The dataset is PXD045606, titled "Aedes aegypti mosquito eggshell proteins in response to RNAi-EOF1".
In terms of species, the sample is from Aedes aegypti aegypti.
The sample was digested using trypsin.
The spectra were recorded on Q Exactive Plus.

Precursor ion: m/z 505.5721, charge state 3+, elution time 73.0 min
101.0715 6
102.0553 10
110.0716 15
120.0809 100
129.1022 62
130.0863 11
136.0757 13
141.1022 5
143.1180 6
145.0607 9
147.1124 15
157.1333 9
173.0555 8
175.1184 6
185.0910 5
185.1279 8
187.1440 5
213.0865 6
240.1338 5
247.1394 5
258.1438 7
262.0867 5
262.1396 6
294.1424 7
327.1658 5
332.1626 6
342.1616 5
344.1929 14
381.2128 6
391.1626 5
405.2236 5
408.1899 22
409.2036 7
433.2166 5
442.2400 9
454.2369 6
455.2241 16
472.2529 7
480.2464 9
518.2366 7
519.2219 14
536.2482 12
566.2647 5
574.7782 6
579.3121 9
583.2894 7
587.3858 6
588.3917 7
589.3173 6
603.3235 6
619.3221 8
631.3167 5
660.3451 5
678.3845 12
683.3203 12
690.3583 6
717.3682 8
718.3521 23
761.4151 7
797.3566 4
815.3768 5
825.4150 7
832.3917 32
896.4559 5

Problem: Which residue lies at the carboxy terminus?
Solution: Residue: lysine (K).

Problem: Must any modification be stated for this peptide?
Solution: Yes, the peptide has oxidation on M11.

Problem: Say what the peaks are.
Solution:
  147.1124 y1
  408.1899 y3
  536.2482 y4
  683.3203 y5
  342.1616 y5^2+
  797.3566 y6
  173.0555 b2
  442.2400 b4
  718.3521 b6
  832.3917 b7
  129.1022 y1-18
  130.0863 y1-17
  344.1929 y3-64
  391.1626 y3-17
  472.2529 y4-64
  518.2366 y4-18
  519.2219 y4-17
  619.3221 y5-64
  145.0607 a2
  258.1438 a3
  690.3583 a6
  262.0867 internal-NM[+15.9949]
  433.2166 internal-RFE
  101.0715 Q immonium
  102.0553 E immonium
  120.0809 F immonium

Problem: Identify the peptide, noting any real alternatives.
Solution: DGIRFENFQNM[+15.9949]K
Reliability: 99%
Likely interfering peptide: LAM[+15.9949]VVAFDK, 2+, precursor 505.27. Ions: b2 185.1279, y2 262.1396, b3 332.1626, y4 480.2464, y5 579.3121, y6 678.3845, y7 825.4150, y8 896.4559